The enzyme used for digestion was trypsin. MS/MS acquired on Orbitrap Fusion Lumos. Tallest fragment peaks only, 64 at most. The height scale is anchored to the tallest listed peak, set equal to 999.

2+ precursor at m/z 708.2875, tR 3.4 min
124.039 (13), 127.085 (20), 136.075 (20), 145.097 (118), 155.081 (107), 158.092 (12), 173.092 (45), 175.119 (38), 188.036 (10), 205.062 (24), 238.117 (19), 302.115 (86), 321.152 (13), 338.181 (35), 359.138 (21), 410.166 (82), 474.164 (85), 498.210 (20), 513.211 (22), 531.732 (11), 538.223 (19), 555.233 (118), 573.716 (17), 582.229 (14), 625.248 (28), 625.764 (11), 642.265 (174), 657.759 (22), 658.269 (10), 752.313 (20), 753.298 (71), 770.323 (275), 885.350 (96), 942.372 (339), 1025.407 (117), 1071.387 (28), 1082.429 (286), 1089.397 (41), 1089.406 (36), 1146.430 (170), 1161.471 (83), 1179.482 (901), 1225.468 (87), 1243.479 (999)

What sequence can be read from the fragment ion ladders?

The precursor at m/z 708.2875 with charge 2+ has a neutral mass of 1414.560 Da.

From the C-terminus, the y series, with water plus one proton (19.018) as its origin:
y1 175.119: +156.101 = R
y2 338.181: +163.062 = Y
y3 498.210: +160.029 = C(+57.02)
y4 555.233: +57.023 = G
y5 642.265: +87.032 = S
y6 770.323: +128.058 = Q
y7 885.350: +115.027 = D
y8 942.372: +57.022 = G
y9 1089.406: +147.034 = M(+15.99)
y10 1146.430: +57.024 = G
y11 1243.479: +97.049 = P
Subtract the last y ion from the whole peptide (MH+): 172.09 = a gap that fits A + T (order open)

Partial sequence: <gap 172.09>PGM(+15.99)GDQSGC(+57.02)YR.

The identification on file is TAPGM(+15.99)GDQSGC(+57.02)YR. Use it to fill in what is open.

Gap 172.09 -> TA (172.085)
Whole peptide: calculated 1414.561 Da, measured 1414.560.

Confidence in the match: confident
Fragment ions:
1243.479 → y11
1179.482 → y11-CH4SO
942.372 → y8
1082.429 → y10-CH4SO
770.323 → y6
642.265 → y5
1146.430 → y10
145.097 → a2
555.233 → y4
1025.407 → y9-CH4SO
155.081 → b2-H2O
885.350 → y7
1225.468 → y11-H2O
302.115 → int. PGM(+15.99)
474.164 → int. PGM(+15.99)GD
753.298 → y6-NH3
173.092 → b2
175.119 → y1
1089.406 → y9
338.181 → y2
1071.387 → y9-H2O
205.062 → int. GM(+15.99)
657.759 → y12 2+
513.211 → b6-H2O
359.138 → int. PGM(+15.99)G
752.313 → y6-H2O
498.210 → y3
136.075 → Y immonium
573.716 → y10 2+
321.152 → y2-NH3
158.092 → y1-NH3
625.764 → y12-CH4SO 2+